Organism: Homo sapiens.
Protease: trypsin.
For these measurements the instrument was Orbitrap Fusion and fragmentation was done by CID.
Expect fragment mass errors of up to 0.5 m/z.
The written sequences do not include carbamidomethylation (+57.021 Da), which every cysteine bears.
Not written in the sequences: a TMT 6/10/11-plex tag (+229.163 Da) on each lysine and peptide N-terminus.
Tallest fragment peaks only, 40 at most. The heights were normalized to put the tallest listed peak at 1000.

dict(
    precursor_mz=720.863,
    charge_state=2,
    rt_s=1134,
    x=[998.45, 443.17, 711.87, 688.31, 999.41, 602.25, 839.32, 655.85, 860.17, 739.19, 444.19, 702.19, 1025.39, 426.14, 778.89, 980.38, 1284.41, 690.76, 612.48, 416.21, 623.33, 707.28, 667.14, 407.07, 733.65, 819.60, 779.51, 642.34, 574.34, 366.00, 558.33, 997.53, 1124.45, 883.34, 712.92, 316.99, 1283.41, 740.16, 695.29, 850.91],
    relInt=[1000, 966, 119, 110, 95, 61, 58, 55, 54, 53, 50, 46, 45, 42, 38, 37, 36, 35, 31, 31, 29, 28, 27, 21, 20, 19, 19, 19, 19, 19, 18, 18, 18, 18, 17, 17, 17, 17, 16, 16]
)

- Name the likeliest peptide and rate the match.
  SVWHGSDPNGR - 99%

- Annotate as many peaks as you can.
  443.17: y4+, 702.19: y7+, 839.32: y8+, 1025.39: y9+, 416.21: b2+, 602.25: b3+, 998.45: b7+, 426.14: y4-NH3+, 980.38: b7-H2O+, 574.34: a3+, 711.87: p-H2O++, 444.19: y4+ iso1, 999.41: b7+ iso1

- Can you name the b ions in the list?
  b2, b3 and b7.

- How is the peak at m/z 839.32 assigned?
  For m/z 839.32, the assignment is y8+: the last 8 residues (HGSDPNGR), charge 1+.

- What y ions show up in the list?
  y4, y7, y8 and y9.

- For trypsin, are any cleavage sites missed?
  Zero.